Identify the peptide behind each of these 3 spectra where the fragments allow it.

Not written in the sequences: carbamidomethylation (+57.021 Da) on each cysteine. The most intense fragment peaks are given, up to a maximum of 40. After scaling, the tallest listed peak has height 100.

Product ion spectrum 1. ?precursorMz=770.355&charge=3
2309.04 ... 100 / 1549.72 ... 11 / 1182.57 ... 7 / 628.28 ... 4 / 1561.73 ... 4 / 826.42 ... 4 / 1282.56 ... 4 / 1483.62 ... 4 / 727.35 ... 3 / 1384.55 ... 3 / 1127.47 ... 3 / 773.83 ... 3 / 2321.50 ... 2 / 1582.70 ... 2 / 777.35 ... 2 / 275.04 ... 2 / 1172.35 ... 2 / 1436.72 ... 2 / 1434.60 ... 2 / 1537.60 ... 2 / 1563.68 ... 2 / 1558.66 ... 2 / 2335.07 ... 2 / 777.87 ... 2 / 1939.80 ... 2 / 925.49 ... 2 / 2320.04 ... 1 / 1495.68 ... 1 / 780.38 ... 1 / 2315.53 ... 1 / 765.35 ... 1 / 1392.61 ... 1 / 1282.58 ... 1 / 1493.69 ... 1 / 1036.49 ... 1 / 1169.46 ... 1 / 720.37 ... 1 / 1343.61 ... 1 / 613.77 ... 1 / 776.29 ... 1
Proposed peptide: LQKHEDTDCPCVVVSCPHK
P(correct): 90%
Matched peaks: 628.28 = y5; 727.35 = y6; 826.42 = y7; 925.49 = y8; 1182.57 = y10; 1558.66 = y13; 1939.80 = y16; 1127.47 = b9; 1384.55 = b11; 1483.62 = b12; 1582.70 = b13; 2309.04 = precursor

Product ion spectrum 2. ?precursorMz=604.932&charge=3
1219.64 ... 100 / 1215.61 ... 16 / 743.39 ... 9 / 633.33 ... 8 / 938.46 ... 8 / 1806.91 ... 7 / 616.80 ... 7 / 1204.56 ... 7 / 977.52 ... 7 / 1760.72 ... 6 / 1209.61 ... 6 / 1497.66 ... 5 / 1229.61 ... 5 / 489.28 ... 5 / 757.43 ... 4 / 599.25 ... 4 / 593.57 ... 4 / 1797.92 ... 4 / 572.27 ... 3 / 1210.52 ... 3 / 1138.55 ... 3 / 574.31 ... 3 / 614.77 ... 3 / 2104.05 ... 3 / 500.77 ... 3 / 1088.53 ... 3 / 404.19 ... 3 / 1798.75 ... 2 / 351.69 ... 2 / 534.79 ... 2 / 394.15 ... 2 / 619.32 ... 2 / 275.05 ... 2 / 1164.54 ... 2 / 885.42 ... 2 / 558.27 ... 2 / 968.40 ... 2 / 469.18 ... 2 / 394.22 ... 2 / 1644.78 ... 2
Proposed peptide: NGDECVYHHPISPCK
P(correct): 60%
Competing matches: other [40%]
Matched peaks: 404.19 = y3; 1138.55 = y9; 619.32 = y10++; 599.25 = precursor-NH3+++

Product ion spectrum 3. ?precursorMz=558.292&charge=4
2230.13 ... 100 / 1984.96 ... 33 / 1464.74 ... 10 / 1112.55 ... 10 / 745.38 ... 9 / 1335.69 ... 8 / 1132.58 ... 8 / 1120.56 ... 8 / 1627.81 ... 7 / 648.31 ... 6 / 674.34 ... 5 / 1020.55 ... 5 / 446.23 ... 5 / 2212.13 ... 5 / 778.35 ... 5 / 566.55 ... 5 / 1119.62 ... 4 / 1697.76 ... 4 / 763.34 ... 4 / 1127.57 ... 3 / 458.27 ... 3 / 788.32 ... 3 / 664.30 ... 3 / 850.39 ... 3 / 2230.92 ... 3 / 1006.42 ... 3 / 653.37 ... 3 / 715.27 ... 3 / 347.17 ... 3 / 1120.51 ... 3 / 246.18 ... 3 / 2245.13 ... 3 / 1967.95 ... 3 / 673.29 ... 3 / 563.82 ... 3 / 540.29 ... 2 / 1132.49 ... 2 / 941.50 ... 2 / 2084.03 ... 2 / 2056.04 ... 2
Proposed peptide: RSPSRPLPEVTDEYKNDVK
P(correct): 90%
Matched peaks: 1020.55 = b9; 1119.62 = b10; 1335.69 = b12; 1464.74 = b13; 1627.81 = b14; 1984.96 = b17; 2084.03 = b18; 2056.04 = y18-H2O; 1967.95 = b17-NH3; 2230.13 = precursor

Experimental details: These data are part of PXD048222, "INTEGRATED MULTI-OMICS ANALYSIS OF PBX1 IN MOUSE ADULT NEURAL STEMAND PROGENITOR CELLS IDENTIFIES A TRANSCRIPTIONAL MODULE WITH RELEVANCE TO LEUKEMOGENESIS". Species sampled: Mus musculus. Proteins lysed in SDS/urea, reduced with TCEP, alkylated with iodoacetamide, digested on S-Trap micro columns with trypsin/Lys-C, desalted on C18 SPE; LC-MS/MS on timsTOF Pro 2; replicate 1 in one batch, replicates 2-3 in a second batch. Proteolysis: trypsin. Measured on timsTOF Pro 2. Charge deconvolution was applied to those fragments whose charge was readable.